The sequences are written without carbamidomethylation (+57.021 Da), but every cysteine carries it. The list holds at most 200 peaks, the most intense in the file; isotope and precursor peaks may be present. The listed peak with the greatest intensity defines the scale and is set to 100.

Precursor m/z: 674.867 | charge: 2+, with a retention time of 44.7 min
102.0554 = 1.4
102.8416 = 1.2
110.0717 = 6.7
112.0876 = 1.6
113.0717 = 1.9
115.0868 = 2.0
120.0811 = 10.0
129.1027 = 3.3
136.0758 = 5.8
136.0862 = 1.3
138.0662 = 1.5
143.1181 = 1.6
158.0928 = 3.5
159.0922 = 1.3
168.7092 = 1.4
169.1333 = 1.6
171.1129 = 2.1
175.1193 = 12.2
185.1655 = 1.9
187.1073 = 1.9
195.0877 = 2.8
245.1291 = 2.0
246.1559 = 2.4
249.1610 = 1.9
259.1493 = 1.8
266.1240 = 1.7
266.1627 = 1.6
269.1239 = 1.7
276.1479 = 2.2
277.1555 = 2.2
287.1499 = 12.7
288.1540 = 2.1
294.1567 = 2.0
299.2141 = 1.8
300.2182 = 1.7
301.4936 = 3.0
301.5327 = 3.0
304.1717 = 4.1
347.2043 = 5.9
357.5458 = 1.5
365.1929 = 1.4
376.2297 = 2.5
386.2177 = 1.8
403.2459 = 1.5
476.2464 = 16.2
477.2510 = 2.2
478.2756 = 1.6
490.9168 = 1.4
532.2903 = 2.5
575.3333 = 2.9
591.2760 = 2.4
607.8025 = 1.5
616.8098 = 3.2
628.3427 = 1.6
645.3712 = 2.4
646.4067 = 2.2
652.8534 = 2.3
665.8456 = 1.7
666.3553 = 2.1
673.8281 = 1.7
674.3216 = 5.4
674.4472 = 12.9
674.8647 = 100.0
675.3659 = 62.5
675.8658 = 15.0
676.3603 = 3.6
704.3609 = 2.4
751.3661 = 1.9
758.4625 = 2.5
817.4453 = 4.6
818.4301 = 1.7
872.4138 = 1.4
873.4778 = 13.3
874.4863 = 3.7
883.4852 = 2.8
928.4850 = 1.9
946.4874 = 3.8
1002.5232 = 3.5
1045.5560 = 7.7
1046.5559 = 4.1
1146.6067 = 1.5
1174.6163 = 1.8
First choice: FRVELLDETAR - 0.99
Elemental formula: C59H97N17O19; Monoisotopic mass: 1347.7147 Da; Share of listed intensity explained: 72%; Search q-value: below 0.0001; Organism: Streptomyces peucetius; Neutral mass: 1347.719 Da; Order taken from the database: F1-R2
Peak identities: 674.8647 is p++; 675.3659 is p++ isotope; 476.2464 is y4; 675.8658 is p++ 2nd isotope; 873.4778 is b7; 287.1499 is b2-NH3; 175.1193 is y1; 120.0811 is immonium F; 1045.5560 is y9; 347.2043 is y3; 817.4453 is y7; 1046.5559 is y9 isotope; 304.1717 is b2; 946.4874 is y8; 874.4863 is b7 isotope; 158.0928 is y1-NH3; 1002.5232 is b8; 532.2903 is b4; 758.4625 is b6; 591.2760 is y5; 645.3712 is b5; 246.1559 is y2; 704.3609 is y6; 477.2510 is y4 isotope; 288.1540 is b2-NH3 isotope; 666.3553 is p-NH3++; 928.4850 is y8-H2O; 386.2177 is b3-NH3; 1174.6163 is b10; 112.0876 is immonium R-NH3; 628.3427 is b5-NH3; 403.2459 is b3; 102.0554 is immonium E

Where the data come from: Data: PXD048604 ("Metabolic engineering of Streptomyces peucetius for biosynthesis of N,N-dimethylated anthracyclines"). Origin (species): Streptomyces peucetius subsp. caesius. Proteins were cut into peptides with trypsin. Fragment spectra were generated by HCD and measured on Q Exactive HF.